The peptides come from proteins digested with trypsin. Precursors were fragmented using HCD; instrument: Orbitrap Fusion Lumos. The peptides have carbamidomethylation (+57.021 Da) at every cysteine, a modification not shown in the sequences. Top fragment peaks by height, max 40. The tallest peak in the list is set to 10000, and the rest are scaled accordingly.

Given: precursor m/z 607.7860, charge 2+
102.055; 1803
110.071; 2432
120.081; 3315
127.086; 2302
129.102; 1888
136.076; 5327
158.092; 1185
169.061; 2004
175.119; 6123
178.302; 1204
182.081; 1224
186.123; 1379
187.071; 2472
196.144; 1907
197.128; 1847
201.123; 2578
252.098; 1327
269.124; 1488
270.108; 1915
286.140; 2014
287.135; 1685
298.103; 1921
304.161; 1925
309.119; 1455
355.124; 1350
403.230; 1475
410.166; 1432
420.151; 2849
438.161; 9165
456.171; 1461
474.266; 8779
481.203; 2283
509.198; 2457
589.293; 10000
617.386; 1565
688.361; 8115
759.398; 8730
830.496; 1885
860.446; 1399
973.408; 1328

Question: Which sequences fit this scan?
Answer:
* (pyro)-QGEGTAVDAVER, probability 99%

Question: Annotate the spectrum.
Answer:
m/z 102.06: E immonium
m/z 158.09: y1-NH3
m/z 169.06: b2
m/z 175.12: y1
m/z 187.07: GE internal
m/z 270.11: a3
m/z 286.14: AVD internal
m/z 287.14: y2-NH3
m/z 298.10: b3
m/z 304.16: y2
m/z 355.12: b4
m/z 403.23: y3
m/z 438.16: b5-H2O
m/z 456.17: b5
m/z 474.27: y4
m/z 509.20: b6-H2O
m/z 589.29: y5
m/z 688.36: y6
m/z 759.40: y7
m/z 860.45: y8

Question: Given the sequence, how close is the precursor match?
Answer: The error is 0.0 ppm, given a calculated m/z of 607.7860.

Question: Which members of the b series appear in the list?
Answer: b2, b3, b4 and b5.

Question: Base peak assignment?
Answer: m/z 589.293 = y5; the last 5 residues (DAVER), charge 1+.

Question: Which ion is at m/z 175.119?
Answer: m/z 175.119, ion y1, the last residue (R), charge 1+.